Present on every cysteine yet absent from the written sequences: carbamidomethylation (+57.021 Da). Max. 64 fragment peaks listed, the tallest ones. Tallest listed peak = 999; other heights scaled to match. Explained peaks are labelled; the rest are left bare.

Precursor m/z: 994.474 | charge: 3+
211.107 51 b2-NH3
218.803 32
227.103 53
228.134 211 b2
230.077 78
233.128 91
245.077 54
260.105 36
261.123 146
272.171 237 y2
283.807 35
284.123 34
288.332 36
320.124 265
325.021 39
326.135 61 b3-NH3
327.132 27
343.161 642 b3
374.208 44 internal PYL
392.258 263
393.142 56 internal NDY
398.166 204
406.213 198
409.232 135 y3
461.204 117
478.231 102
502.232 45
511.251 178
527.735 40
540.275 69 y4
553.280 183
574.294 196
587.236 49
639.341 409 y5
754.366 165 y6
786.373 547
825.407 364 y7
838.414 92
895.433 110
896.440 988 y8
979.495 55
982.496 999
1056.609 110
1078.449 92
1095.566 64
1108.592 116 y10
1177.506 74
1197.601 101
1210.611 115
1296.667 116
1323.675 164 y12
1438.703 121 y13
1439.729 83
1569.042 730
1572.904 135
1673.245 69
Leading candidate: LNDYPYLGSYDELDNTLVAADVMHPR
Conf.: probable, 90%
Other possibilities: none found
Mods: none | Chemical formula: C132H197N33O44S | Intensity explained: 39% | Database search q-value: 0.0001 | Measured neutral mass: 2980.400 Da | Stretches of unproven order: L1-N2, Y4-L13, N15-T16, L17-V18, P25-R26

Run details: The sample was obtained from Schistosoma mansoni. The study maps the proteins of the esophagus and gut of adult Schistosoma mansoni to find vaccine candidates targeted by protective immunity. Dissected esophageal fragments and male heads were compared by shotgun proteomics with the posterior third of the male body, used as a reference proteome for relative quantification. Recorded for this sample: material: esophageal fragment; time: adult, 45 days after mouse infection. Protease used: trypsin.